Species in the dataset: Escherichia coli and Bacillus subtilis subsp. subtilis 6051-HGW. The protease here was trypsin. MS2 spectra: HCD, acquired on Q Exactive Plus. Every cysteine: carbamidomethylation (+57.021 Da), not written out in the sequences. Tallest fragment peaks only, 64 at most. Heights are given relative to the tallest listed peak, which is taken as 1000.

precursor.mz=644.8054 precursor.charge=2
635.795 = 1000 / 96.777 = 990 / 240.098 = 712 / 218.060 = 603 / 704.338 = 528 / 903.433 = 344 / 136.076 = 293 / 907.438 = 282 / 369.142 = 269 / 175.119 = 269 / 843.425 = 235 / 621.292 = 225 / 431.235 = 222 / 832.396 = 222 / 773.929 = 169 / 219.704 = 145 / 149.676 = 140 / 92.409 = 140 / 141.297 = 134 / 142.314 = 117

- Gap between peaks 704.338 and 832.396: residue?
  The interval measures 128.058 and matches glutamine (Q), residue mass 128.059.

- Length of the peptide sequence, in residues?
  Number of residues: 10.

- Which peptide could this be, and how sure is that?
  QQEAQSWQQR
P(correct): 99%
Also possible: n/a

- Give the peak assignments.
  y1 +R (175.12), y3 +QQ (431.24), y5 +SW (704.34), y6 +Q (832.40), y7 +A (903.43), b2-NH3 (240.10), b3-NH3 (369.14), prec-H2O(2+) (635.80)

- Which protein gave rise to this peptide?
  Nuclease SbcCD subunit C (sbcC, P13458, Escherichia coli), residues 671 to 680.

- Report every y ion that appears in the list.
  y1, y3, y5, y6 and y7.

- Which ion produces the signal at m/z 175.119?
  m/z 175.119 is due to y1, that is, the last residue (R), charge 1+.

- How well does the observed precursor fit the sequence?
  We calculate m/z 644.8051, so the error is +0.5 ppm.